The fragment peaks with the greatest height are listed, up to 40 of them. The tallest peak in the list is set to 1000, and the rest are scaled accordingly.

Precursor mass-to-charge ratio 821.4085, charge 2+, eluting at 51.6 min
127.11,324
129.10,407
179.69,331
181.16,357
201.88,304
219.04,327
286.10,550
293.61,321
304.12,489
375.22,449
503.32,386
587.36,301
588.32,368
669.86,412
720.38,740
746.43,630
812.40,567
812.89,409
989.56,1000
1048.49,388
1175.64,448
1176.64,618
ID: SDTYWDKGSVKLDK
Probability correct: 99%
Molecular formula: C73H112N18O25
Mass error: -1.3 ppm
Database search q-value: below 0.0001
Source protein: Dipeptide ABC transporter (Dipeptide-binding lipoprotein) (BATR1942_04165, A0ABM5LVM4)
Protein's organism: Bacillus atrophaeus
Peak labels: 375.22 = y3, 503.32 = y4, 746.43 = y7, 989.56 = y9, 1175.64 = y10, 588.32 = y10²⁺, 669.86 = y11²⁺, 720.38 = y12²⁺, 304.12 = b3, 129.10 = y1-H2O, 286.10 = b3-H2O, 812.40 = prec-H2O²⁺, 812.89 = prec-NH3²⁺, 1176.64 = y10 13C

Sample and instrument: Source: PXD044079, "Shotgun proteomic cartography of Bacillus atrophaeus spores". organism=Bacillus atrophaeus ATCC 9372. Sample details: strain: ATCC 9372; material: spores; extract: SDS-PAGE single band, trypsin digest. The enzyme used for digestion was trypsin. The spectra were recorded on Q Exactive HF.